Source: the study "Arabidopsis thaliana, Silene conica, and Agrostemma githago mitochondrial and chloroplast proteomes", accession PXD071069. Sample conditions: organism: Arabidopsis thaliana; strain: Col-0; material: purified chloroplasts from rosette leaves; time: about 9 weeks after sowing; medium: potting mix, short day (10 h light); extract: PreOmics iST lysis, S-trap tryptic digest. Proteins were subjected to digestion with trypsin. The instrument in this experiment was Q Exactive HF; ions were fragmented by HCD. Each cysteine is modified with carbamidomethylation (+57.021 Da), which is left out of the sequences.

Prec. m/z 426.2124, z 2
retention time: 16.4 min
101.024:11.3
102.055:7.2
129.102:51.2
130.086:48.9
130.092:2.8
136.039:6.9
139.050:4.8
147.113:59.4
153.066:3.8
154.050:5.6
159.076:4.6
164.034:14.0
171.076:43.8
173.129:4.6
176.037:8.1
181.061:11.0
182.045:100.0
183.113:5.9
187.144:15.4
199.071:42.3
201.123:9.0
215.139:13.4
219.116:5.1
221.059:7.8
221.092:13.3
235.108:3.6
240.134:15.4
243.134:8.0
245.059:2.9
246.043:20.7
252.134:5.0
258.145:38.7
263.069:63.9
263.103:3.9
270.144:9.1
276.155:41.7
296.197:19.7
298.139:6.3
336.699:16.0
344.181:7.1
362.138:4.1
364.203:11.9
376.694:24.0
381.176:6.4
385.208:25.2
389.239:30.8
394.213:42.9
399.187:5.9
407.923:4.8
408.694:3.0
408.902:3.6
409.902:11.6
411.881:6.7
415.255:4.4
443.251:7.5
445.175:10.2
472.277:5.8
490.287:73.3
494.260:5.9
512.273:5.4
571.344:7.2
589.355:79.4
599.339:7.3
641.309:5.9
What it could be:
  DM(ox)VTLEK	secure
Mass error: -0.4 ppm | Intensity explained: 61% | Backbone bonds with an ion: 5 of 6
Fragment matches:
| m/z | ion |
|---|---|
| 102.055 | immonium E |
| 129.102 | y1-H2O |
| 130.086 | y1-NH3 |
| 147.113 | y1 |
| 173.129 | VT-CO internal |
| 183.113 | VT-H2O internal |
| 187.144 | TL-CO internal |
| 199.071 | b2-CH4SO |
| 201.123 | VT internal |
| 215.139 | TL internal |
| 243.134 | LE internal |
| 245.059 | b2-H2O |
| 258.145 | y2-H2O |
| 263.069 | b2 |
| 276.155 | y2 |
| 298.139 | b3-CH4SO |
| 344.181 | TLE internal |
| 362.138 | b3 |
| 389.239 | y3 |
| 394.213 | precursor-CH4SO 2+ |
| 399.187 | b4-CH4SO |
| 443.251 | VTLE internal |
| 445.175 | b4-H2O |
| 472.277 | y4-H2O |
| 490.287 | y4 |
| 512.273 | b5-CH4SO |
| 571.344 | y5-H2O |
| 589.355 | y5 |
| 641.309 | b6-CH4SO |